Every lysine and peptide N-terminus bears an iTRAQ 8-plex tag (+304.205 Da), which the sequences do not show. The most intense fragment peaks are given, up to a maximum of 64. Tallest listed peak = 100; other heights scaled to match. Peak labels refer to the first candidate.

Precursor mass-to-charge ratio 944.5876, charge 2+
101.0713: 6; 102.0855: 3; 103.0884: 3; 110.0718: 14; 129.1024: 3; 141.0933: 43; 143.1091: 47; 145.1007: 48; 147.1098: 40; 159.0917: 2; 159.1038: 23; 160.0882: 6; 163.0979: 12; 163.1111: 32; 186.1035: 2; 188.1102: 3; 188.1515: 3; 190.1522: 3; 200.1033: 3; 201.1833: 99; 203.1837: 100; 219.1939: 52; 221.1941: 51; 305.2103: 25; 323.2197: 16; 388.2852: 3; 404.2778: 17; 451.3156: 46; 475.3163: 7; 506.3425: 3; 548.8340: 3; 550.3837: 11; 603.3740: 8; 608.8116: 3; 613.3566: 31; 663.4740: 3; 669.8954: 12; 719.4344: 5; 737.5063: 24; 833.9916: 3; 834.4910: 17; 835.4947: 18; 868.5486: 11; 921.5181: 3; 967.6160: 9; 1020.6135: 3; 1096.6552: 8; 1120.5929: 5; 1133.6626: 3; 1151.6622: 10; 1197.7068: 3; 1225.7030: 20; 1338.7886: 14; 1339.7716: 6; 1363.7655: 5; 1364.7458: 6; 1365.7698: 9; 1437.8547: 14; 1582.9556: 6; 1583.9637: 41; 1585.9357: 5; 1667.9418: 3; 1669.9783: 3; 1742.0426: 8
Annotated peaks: whole tag at 305.2103, y1 at 451.3156, b4(2+) at 548.8340, y2 at 550.3837, b5(2+) at 613.3566, y3 at 663.4740, b6(2+) at 669.8954, b7(2+) at 719.4344, b1 at 737.5063, b2 at 868.5486, b3 at 967.6160, y6 at 1020.6135, b4 at 1096.6552, y7-H2O at 1133.6626, y7 at 1151.6622, a5 at 1197.7068, b5 at 1225.7030, b6 at 1338.7886, b7 at 1437.8547
Putative peptide: KMVEEIVK
How sure: almost certain
Mods: only the fixed ones
Elemental formula: C64[13C]21H150N19[15N]3O22S
Precursor mass error: -1.3 ppm
Matched intensity: 24%
Bond coverage: 7 of 7
Measured neutral mass: 1887.161 Da
Residues the ladder does not order: none

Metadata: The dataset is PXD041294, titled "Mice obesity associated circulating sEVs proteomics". Sample conditions: organism: Mus musculus; strain: C57BL/6; material: circulating small extracellular vesicles from blood; extract: ultracentrifugation-purified small extracellular vesicles, tryptic peptides; diet: control diet and high fat diet samples mixed (iTRAQ). The peptides come from proteins digested with trypsin. Data were collected on Q Exactive.